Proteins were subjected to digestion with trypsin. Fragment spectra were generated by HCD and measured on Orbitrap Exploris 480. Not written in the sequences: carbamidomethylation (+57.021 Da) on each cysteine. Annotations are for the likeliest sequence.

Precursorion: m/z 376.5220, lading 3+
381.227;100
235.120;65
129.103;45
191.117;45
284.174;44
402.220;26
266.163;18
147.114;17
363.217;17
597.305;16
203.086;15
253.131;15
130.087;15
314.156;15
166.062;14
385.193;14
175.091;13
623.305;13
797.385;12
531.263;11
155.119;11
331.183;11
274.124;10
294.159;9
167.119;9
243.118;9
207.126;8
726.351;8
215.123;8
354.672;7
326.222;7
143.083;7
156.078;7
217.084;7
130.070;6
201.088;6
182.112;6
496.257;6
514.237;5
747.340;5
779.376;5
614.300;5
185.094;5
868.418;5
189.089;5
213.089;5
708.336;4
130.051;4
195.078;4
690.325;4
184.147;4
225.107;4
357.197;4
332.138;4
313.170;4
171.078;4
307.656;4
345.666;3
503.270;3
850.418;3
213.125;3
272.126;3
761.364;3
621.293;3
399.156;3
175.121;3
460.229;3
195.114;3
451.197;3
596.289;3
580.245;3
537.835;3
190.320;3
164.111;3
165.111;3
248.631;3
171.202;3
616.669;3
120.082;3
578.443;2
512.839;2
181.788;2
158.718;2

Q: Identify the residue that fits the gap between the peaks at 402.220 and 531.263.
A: Subtraction gives 129.043, which matches the residue mass of glutamate (E) (129.043).

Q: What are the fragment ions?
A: y1 +K 147.114, y2 +H 284.174, y3 +P 381.227, y3 2+ 191.117, y4 +D 496.257, y4 2+ 248.631, y5 +T 597.305, y6 +E 726.351, y7 +A 797.385, y8 +A 868.418, b3 +KMA 331.183, b4 +A 402.220, b5 +E 531.263, b7 +TD 747.340, y1-H2O 129.103, y1-NH3 130.087, y2-H2O 266.163, y3-H2O 363.217, y6-H2O 708.336, y6-H2O 2+ 354.672, y7-H2O 779.376, y8-H2O 850.418, b2-NH3 243.118, b3-H2O 313.170, b3-NH3 314.156, b4-NH3 385.193, b5-NH3 514.237, b6-H2O 614.300, b6-H2O 2+ 307.656, a5 503.270, internal AA 143.083, internal MA-CO 175.091, internal DP-CO 185.094, internal TD-CO 189.089, internal AE 201.088, internal MA 203.086, internal PH-CO 207.126, internal DP 213.089, internal TD 217.084, internal PH 235.120, internal AAE 272.126, internal MAA 274.124, internal TDPH 451.197

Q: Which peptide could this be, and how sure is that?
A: KMAAETDPHK [0.99]

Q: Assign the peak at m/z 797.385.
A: For m/z 797.385, the assignment is y7: the last 7 residues (AETDPHK), charge 1+.

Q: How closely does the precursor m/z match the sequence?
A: We calculate m/z 376.5220, so the error is +0.1 ppm.

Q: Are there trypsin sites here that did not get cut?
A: 1; cleavage was missed after K1.

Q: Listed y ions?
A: y1, y2, y3, y4, y5, y6, y7 and y8.